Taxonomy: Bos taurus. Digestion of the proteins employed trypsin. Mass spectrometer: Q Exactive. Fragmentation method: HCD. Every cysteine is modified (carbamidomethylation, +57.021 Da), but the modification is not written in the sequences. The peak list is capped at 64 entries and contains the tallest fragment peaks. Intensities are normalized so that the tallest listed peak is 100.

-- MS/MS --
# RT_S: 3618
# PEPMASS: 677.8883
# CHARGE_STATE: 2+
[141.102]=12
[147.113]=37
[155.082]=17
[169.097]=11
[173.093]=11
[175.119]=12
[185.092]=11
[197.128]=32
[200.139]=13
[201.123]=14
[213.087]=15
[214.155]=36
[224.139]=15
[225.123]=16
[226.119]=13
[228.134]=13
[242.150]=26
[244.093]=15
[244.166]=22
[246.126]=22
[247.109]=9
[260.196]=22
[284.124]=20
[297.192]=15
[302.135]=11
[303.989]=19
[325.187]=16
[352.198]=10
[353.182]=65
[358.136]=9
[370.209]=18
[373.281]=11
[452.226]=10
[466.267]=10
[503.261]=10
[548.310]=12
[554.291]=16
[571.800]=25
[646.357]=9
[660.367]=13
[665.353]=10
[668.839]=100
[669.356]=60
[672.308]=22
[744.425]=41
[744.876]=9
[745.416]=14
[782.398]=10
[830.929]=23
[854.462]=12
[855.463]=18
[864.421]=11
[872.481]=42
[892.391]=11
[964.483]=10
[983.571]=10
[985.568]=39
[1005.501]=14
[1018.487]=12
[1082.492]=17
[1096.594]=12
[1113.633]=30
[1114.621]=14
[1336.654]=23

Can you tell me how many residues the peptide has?
Residue count: 11.

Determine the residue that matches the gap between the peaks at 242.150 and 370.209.
The match is glutamine (Q): gap 128.059, residue mass 128.059.

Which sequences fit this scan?
#1 QLQLQNQELLK (99%)

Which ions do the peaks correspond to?
147.113 [y1] | 214.155 [a2] | 224.139 [b2-H2O] | 225.123 [b2-NH3] | 242.150 [b2] | 260.196 [y2] | 352.198 [b3-H2O] | 353.182 [b3-NH3] | 370.209 [b3] | 373.281 [y3] | 466.267 [b4-NH3] | 548.310 [y9-H2O++] | 744.425 [y6] | 855.463 [y7-NH3] | 872.481 [y7] | 964.483 [b8-H2O] | 985.568 [y8] | 1096.594 [y9-NH3] | 1113.633 [y9]

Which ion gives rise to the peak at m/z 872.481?
The peak at m/z 872.481 belongs to y7, i.e. the last 7 residues (QNQELLK), charge 1+.

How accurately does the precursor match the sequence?
The m/z calculates to 677.8881, so the error is +0.3 ppm.

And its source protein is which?
KIAA1217 (KIAA1217, A0A3Q1N716), residues 665 to 675.

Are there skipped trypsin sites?
Zero missed sites.